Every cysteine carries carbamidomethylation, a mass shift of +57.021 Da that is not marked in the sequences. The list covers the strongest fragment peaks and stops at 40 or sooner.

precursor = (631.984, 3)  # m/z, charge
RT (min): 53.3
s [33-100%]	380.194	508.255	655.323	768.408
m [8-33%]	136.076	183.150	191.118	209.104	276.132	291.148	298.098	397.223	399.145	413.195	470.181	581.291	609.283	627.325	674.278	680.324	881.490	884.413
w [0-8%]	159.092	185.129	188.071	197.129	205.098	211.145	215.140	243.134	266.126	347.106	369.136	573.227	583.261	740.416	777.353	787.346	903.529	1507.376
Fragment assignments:
159.092,imm W
183.150,int. PI-CO
205.098,y1
209.104,int. HA
211.145,int. PI
215.140,a2
243.134,b2
266.126,int. HQ
276.132,y2
298.098,int. CH
369.136,int. CHA
380.194,b3
399.145,int. TCH
413.195,y3
470.181,int. TCHA
508.255,b4
573.227,y4
609.283,int. PITCH
627.325,a5
655.323,b5
674.278,y5
680.324,int. PITCHA
740.416,a6
768.408,b6
881.490,b7
884.413,y7
Top hit: (+42.01)-SLHQFLLEPITCHAW
How sure: 99%
Theoretical neutral mass: 1892.9243 Da | Cleavages seen: 12 of 14 | Protein: Actin-related protein 2/3 complex subunit 1A (ARPC1A, Q92747) | Species: Homo sapiens | Observed mass: 1892.930 Da | Residues the ladder does not order: S1-L2, P9-I10

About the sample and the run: The sample material stems from Homo sapiens. Fragmentation mode: HCD.